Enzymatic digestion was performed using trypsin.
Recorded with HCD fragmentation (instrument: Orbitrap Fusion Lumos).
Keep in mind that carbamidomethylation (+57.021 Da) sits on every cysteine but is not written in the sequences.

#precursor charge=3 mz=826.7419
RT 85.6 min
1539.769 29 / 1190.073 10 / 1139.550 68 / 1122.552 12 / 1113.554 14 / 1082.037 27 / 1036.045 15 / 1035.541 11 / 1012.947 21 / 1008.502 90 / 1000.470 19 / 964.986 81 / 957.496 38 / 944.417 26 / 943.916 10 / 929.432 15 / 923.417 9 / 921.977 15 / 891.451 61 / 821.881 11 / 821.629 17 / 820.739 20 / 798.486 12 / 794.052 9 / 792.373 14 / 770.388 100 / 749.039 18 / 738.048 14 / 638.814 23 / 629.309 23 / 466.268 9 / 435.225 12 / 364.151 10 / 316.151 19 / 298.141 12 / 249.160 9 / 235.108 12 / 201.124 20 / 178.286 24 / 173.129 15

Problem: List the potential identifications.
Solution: VTDFSFELPESLIAHYPMPER - 0.99

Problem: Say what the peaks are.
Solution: 173.129 [a2] | 201.124 [b2] | 235.108 [int(FS)] | 298.141 [b3-H2O] | 316.151 [b3] | 364.151 [int(TDF)] | 629.309 [y5] | 770.388 [y13²⁺] | 792.373 [y6] | 820.739 [p-H2O³⁺] | 891.451 [y15²⁺] | 929.432 [y7] | 964.986 [y16²⁺] | 1000.470 [y8] | 1008.502 [y17²⁺] | 1082.037 [y18²⁺] | 1113.554 [y9] | 1139.550 [y19²⁺] | 1190.073 [y20²⁺] | 1539.769 [y13]

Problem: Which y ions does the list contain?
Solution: y5, y6, y7, y8, y9, y13, y15, y16, y17, y18, y19 and y20.

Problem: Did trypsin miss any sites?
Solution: Missed cleavages: none.

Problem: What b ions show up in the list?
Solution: b2 and b3.